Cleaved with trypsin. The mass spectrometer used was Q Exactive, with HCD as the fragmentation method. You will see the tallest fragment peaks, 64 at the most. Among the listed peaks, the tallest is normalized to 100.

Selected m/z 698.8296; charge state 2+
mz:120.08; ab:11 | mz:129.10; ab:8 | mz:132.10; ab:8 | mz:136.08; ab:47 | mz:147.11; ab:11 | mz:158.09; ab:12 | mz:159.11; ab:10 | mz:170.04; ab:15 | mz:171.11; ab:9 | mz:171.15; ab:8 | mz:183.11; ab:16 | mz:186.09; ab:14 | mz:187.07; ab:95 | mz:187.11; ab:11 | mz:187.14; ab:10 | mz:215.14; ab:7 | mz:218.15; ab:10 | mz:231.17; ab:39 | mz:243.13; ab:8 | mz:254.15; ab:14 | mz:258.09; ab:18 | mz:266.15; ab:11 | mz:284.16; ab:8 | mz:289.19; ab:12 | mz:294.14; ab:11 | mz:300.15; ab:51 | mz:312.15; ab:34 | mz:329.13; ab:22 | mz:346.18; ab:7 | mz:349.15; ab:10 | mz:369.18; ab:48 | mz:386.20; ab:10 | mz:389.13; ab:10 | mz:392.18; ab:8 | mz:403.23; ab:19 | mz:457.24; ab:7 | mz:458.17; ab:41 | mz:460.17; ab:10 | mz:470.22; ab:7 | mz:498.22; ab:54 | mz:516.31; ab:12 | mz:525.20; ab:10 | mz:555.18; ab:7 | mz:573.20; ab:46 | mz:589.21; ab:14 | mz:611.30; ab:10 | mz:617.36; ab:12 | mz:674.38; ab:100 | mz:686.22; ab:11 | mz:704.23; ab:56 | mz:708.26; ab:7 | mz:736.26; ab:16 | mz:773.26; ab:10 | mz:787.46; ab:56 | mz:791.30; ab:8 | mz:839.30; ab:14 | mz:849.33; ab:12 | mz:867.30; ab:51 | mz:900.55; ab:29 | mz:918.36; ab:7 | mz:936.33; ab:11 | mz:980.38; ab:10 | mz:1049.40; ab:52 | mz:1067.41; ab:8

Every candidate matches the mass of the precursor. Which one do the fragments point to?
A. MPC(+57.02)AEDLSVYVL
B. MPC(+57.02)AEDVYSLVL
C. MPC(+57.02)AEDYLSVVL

Candidate C, MPC(+57.02)AEDYLSVVL. The number of matched b and y ions is 6 for A, 6 for B and 9 for C.

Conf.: 99%
Identified fragments: 132.10 y1+; 231.17 y2+; 389.13 b3+; 460.17 b4+; 589.21 b5+; 704.23 b6+; 867.30 b7+; 980.38 b8+; 1067.41 b9+; 686.22 b6-H2O+; 1049.40 b9-H2O+; 839.30 a7+; 329.13 PC(+57.02)A internal; 392.18 DYL internal; 458.17 PC(+57.02)AE internal; 573.20 PC(+57.02)AED internal; 736.26 PC(+57.02)AEDY internal; 136.08 imm(Y)